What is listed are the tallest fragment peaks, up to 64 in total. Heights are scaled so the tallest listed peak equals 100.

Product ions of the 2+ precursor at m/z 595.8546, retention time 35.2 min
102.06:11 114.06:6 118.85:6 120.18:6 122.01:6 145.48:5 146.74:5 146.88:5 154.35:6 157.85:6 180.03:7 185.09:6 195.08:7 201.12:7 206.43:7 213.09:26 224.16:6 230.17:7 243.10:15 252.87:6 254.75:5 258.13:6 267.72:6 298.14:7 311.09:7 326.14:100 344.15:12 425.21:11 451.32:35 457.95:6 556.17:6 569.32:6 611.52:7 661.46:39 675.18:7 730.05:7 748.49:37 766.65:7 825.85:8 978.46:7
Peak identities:
451.32 → y1+ +K[TMTpro]
661.46 → y3+ +PL
748.49 → y4+ +S
114.06 → b1+ +[Acetyl]-A
243.10 → b2+ +E
344.15 → b3+ +T
326.14 → b3-H2O+
425.21 → b4-H2O+
185.09 → SP internal
201.12 → TV internal
102.06 → immonium E
Candidate: [Acetyl]-AETVSPLK[TMTpro]
P(correct): 99%
Calculated mass: 1189.6879 Da
Precursor error: +5.7 ppm
Explained intensity: 58%
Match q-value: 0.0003
Protein's organism: Mus musculus
Stretches of unproven order: P6-L7

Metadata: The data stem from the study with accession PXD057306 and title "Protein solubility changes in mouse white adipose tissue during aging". The sample was prepared from Mus musculus. The study examines how protein solubility (the insoluble proteome) changes in mouse white adipose tissue with aging. Soluble and insoluble tissue fractions were labeled with 18-plex TMT, pooled into one mix, and analyzed as a series of basic pH reverse phase fractions. Sample details: run type: fraction series; material: white adipose tissue; fraction: basic pH reverse phase fraction 19. Enzyme used for proteolysis: trypsin. Run on Q Exactive HF, fragmented with HCD.